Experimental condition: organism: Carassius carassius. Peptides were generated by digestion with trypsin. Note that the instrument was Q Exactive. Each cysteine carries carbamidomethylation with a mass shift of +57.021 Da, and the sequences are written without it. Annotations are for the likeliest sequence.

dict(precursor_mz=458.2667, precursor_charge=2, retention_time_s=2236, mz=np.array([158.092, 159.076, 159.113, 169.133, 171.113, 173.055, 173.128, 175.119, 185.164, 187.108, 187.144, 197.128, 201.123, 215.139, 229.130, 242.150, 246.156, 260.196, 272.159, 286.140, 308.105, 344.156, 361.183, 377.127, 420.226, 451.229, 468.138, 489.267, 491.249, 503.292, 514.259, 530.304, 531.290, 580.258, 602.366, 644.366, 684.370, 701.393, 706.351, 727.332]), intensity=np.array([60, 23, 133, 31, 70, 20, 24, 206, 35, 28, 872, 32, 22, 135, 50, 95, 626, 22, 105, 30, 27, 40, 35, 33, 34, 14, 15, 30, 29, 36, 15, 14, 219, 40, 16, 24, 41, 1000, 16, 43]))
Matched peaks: y(1) +R 175.119 | y(2) +A 246.156 | y(3) +D 361.183 | y(5) +AV 531.290 | y(6) +I 644.366 | y(7) +G 701.393 | b(2) +TI 215.139 | b(3) +G 272.159 | y(1)-NH3 158.092 | y(2)-NH3 229.130 | y(3)-NH3 344.156 | y(5)-NH3 514.259 | y(7)-NH3 684.370 | b(2)-H2O 197.128 | a(2) 187.144 | internal IG 171.113 | internal GIA 242.150 | internal AVD 286.140
Top hit: TIGIAVDAR
Confidence in the match: 99%
Not ruled out: none
Modifications: none
Calculated mass: 914.5185 Da
Explained intensity: 84%
Cleavages seen: 6 of 8
Observed mass: 914.519 Da